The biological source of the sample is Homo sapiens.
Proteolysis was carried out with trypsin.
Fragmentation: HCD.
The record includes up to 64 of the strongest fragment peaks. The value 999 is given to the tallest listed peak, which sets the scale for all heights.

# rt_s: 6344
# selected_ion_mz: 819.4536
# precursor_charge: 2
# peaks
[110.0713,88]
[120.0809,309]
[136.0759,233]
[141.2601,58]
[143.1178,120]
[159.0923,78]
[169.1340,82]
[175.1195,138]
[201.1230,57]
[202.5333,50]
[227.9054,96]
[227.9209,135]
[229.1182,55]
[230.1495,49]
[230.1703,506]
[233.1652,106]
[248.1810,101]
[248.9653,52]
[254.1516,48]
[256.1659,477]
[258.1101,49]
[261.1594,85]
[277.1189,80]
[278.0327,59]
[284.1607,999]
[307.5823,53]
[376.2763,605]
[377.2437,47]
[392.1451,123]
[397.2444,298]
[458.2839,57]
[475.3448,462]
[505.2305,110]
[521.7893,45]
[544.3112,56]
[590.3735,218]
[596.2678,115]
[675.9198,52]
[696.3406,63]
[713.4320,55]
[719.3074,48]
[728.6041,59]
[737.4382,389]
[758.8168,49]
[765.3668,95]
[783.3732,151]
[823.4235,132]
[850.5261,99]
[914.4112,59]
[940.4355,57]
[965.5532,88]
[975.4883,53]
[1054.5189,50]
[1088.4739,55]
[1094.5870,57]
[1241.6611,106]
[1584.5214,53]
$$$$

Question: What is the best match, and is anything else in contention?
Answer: [+42.0106]-AGILFEDIFDVK[+229.1629]
Reliability: 0.99

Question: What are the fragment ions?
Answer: 376.2763 is y1 | 475.3448 is y2 | 590.3735 is y3 | 737.4382 is y4 | 850.5261 is y5 | 965.5532 is y6 | 1094.5870 is y7 | 1241.6611 is y8 | 284.1607 is b3 | 397.2444 is b4 | 544.3112 is b5 | 256.1659 is a3 | 201.1230 is internal DI-CO | 229.1182 is internal DI | 233.1652 is internal LF-CO | 261.1594 is internal LF | 277.1189 is internal FE | 392.1451 is internal FED | 505.2305 is internal LFED | 120.0809 is F immonium | 230.1703 is cleaved tag

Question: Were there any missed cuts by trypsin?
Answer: Missed sites: 0.

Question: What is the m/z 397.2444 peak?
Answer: m/z 397.2444, ion b4, the first 4 residues (AGIL), charge 1+.